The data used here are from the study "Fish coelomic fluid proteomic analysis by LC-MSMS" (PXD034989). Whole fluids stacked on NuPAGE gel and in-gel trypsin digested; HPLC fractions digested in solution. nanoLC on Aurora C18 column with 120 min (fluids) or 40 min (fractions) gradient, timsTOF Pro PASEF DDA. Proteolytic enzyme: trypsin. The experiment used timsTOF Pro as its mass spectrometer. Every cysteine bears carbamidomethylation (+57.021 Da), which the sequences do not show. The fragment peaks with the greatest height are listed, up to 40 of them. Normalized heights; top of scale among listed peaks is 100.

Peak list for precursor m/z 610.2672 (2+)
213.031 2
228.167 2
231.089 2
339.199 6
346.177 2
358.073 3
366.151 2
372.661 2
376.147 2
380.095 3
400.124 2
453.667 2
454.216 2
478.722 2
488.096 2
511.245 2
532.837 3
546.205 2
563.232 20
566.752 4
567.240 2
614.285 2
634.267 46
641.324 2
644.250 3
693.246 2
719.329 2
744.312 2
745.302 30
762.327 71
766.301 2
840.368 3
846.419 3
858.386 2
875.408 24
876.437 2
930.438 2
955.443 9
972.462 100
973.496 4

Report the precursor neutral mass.
It is 1218.520 Da, since (m/z − 1.00728) × 2 gives that value.

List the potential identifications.
SCPLQAGCGNR - very strong, 99%

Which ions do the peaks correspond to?
339.199 (int. PLQ) | 346.177 (y3) | 546.205 (y5-NH3) | 563.232 (y5) | 566.752 (y10(2+)) | 634.267 (y6) | 745.302 (y7-NH3) | 762.327 (y7) | 858.386 (y8-NH3) | 875.408 (y8) | 955.443 (y9-NH3) | 972.462 (y9)

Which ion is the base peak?
That peak, m/z 972.462, is y9: the last 9 residues (PLQAGCGNR), charge 1+.

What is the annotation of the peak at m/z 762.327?
m/z: 762.327 | Ion: y7 | Description: the last 7 residues (QAGCGNR), charge 1+

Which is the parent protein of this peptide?
Complement component C7 (c7b, A0A6P6M1N7, Carassius auratus), residues 79 to 89.

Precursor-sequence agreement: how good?
Compared with the calculated m/z (610.2690), the error amounts to -2.9 ppm.